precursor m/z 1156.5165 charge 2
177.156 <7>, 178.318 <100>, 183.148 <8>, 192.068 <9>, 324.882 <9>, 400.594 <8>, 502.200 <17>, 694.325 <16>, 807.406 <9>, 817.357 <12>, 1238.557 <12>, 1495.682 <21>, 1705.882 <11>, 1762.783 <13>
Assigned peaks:
1495.68,y13
694.33,y6
817.36,b7
1238.56,y10
807.41,y7
Hits: {"(-17.03)-QTYC(+71.04)GPIGAEYMHITSTEEK": "tentative, 60%"}

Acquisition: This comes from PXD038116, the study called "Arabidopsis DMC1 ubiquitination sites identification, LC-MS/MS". The study asks how the meiotic recombinase DMC1 of Arabidopsis is ubiquitinated and degraded. Recombinant DMC1 expressed in and purified from E. coli was ubiquitinated in vitro and analysed by LC-MS/MS to map ubiquitinated lysines. Recorded for this sample: organism: Arabidopsis thaliana; material: recombinant DMC1 protein purified from Escherichia coli; treatment: in vitro ubiquitination assay. Digestion enzyme: trypsin. MS used: Orbitrap Fusion Lumos.